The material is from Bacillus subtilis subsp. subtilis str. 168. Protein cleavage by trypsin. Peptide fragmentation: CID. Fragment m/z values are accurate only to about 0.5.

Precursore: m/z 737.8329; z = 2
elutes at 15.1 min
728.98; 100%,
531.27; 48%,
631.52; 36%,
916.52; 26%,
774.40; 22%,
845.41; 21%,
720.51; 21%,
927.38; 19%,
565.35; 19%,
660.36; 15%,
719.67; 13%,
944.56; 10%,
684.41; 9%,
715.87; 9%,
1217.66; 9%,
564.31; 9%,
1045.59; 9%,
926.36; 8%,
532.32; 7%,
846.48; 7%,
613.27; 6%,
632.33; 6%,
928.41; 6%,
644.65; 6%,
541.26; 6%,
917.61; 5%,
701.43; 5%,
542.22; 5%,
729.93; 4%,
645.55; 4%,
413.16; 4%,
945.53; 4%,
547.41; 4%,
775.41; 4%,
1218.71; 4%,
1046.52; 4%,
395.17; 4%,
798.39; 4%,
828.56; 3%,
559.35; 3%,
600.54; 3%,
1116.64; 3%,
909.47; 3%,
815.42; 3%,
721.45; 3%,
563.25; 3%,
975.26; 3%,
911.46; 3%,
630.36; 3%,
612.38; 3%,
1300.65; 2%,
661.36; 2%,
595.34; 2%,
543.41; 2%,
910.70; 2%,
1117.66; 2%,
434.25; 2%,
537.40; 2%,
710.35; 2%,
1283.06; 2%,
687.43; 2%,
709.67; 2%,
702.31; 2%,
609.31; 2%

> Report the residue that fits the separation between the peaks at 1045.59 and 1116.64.
The distance between the peaks is 71.05, which fits the residue mass of alanine (A), 71.04.

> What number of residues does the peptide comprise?
It contains 13 residues.

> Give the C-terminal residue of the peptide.
R (arginine).

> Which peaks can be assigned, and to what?
434.25: y3+ +MQR
531.27: y4+ +P
660.36: y5+ +E
774.40: y6+ +N
845.41: y7+ +A
916.52: y8+ +A
1045.59: y9+ +E
1116.64: y10+ +A
1217.66: y11+ +T
559.35: b5+
630.36: b6+ +A
701.43: b7+ +A
815.42: b8+ +N
944.56: b9+ +E
1300.65: b12+ +PMQ
413.16: b4-NH3+
541.26: b5-H2O+
612.38: b6-H2O+
613.27: b6-NH3+
684.41: b7-NH3+
798.39: b8-NH3+
926.36: b9-H2O+
927.38: b9-NH3+
728.98: prec-H2O++
532.32: y4+ iso1
661.36: y5+ iso1
702.31: b7+ iso1
775.41: y6+ iso1
846.48: y7+ iso1
917.61: y8+ iso1
928.41: b9-NH3+ iso1
945.53: b9+ iso1
1046.52: y9+ iso1
1117.66: y10+ iso1
1218.71: y11+ iso1

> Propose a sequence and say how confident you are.
QETAEAANEPMQR (secure)

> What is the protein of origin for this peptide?
Uncharacterized protein YkuJ (ykuJ, O34588), residues 15 to 27.

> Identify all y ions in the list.
y3, y4, y5, y6, y7, y8, y9, y10 and y11.

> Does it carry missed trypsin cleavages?
The peptide contains none.

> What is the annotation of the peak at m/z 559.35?
m/z 559.35 is assigned as b5+, that is, the first 5 residues (QETAE), charge 1+.